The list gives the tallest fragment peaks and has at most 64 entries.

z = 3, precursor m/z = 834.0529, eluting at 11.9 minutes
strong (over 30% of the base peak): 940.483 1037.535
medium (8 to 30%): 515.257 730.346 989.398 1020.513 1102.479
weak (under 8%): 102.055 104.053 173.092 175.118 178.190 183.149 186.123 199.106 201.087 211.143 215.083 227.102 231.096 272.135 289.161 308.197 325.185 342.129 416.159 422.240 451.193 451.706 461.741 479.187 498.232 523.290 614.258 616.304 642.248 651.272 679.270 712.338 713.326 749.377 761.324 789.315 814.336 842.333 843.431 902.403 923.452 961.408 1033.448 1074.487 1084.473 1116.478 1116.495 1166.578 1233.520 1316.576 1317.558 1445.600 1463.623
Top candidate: AEPEDHYFLMTEPPLNTPENR
Conf.: 99%
Molecular formula: C110H162N28O37S
Calculated monoisotopic mass: 2499.1376 Da
Cleavages seen: 15 of 20
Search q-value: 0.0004
Measured neutral mass: 2499.137 Da
Peak labels: 175.118 -> y1, 289.161 -> y2, 515.257 -> y4, 616.304 -> y5, 730.346 -> y6, 843.431 -> y7, 940.483 -> y8, 1037.535 -> y9, 1166.578 -> y10, 201.087 -> b2, 679.270 -> b6, 842.333 -> b7, 989.398 -> b8, 1102.479 -> b9, 1233.520 -> b10, 1463.623 -> b12, 272.135 -> y2-NH3, 498.232 -> y4-NH3, 712.338 -> y6-H2O, 713.326 -> y6-NH3, 923.452 -> y8-NH3, 461.741 -> y8-H2O²⁺, 1020.513 -> y9-NH3, 1084.473 -> b9-H2O, 1445.600 -> b12-H2O, 173.092 -> a2, 651.272 -> a6, 814.336 -> a7, 961.408 -> a8, 1074.487 -> a9, 183.149 -> internal-PL-CO, 199.106 -> internal-TP, 211.143 -> internal-PL, 227.102 -> internal-EP, 231.096 -> internal-TE, 308.197 -> internal-PPL, 325.185 -> internal-PLN, 342.129 -> internal-PED, 416.159 -> internal-DHY, 422.240 -> internal-PPLN, 479.187 -> internal-PEDH, 523.290 -> internal-PPLNT, 642.248 -> internal-PEDHY, 789.315 -> internal-PEDHYF, 102.055 -> imm(E), 104.053 -> imm(M)

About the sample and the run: The peptides result from digestion with trypsin. Recorded on Orbitrap Fusion Lumos.